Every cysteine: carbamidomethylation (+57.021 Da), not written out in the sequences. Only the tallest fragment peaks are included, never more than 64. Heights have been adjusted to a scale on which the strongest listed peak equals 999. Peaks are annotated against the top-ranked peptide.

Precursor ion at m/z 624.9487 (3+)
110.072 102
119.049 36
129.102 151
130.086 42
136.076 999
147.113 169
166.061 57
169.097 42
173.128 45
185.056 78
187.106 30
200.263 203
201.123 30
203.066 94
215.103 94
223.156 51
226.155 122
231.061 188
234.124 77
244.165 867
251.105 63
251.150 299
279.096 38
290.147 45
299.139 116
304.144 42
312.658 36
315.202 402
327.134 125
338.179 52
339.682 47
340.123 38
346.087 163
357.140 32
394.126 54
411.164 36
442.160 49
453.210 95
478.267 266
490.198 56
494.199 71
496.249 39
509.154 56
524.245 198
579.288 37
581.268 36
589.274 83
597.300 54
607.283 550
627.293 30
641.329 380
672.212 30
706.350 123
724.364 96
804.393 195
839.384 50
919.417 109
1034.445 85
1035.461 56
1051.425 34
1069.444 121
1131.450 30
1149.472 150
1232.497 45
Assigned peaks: 147.113: y1; 244.165: y2; 315.202: y3; 478.267: y4; 641.329: y5; 804.393: y6; 919.417: y7; 1034.445: y8; 1149.472: y9; 251.150: b2; 338.179: b3; 453.210: b4; 524.245: b5; 724.364: b7; 839.384: b8; 1069.444: b10; 1232.497: b11; 129.102: y1-H2O; 130.086: y1-NH3; 226.155: y2-H2O; 312.658: y5-NH3²⁺; 607.283: b6-H2O; 304.144: b6-H2O²⁺; 706.350: b7-H2O; 1051.425: b10-H2O; 223.156: a2; 496.249: a5; 169.097: AP internal; 173.128: TV-CO internal; 185.056: SD-H2O internal; 187.106: VD-CO internal; 201.123: TV internal; 203.066: SD internal; 215.103: VD internal; 231.061: DD internal; 251.105: DY-CO internal; 279.096: DY internal; 299.139: YY-CO internal; 327.134: YY internal; 340.123: HSD internal; 346.087: DDD internal; 394.126: DDY internal; 411.164: HSDA internal; 442.160: DYY internal; 490.198: YYY internal; 509.154: DDDY internal; 110.072: imm. H; 136.076: imm. Y
Peptide: LHSDATVDDDYYYAPK [0.99]
Modifications: none; Calculated mass: 1871.8214 Da; Error: +1.5 ppm; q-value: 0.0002; Precursor neutral mass: 1871.824 Da; Order not fixed by the main ion series: L1-H2, T6-V7

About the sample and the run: The sample was sourced from Tenebrio molitor. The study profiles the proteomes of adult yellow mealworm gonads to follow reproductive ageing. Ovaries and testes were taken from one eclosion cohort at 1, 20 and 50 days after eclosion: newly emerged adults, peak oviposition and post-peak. The protease here was trypsin. Measured on Q Exactive HF (HCD).